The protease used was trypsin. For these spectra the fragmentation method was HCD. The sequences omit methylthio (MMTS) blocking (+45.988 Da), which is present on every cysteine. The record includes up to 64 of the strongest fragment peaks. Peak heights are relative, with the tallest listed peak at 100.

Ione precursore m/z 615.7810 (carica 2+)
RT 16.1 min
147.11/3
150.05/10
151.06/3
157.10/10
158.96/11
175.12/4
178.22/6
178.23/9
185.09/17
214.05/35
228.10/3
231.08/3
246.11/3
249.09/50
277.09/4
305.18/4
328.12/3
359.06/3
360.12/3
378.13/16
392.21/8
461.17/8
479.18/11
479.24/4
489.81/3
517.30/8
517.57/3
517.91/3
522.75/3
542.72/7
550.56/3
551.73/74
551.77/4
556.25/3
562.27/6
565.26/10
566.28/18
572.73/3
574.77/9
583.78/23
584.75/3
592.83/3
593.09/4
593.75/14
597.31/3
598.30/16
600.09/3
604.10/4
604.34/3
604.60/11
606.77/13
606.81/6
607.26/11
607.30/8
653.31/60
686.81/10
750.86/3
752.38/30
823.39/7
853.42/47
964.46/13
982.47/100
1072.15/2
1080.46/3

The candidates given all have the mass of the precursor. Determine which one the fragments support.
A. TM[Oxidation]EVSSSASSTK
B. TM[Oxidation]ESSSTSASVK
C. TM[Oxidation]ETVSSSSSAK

Choice C (TM[Oxidation]ETVSSSSSAK).

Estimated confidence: secure
Fragment ions: 147.11 y1, 185.09 b2-CH4SO, 228.10 internal-SSA-H2O, 231.08 b2-H2O, 246.11 internal-SSA, 249.09 b2, 277.09 internal-M[Oxidation]E, 305.18 y3, 360.12 b3-H2O, 378.13 b3, 392.21 y4, 461.17 b4-H2O, 479.18 b4, 479.24 y5, 556.25 y11-H2O++, 565.26 y11++, 566.28 y6, 583.78 p-CH4SO++, 606.77 p-H2O++, 607.26 p-NH3++, 653.31 y7, 752.38 y8, 853.42 y9, 964.46 y10-H2O, 982.47 y10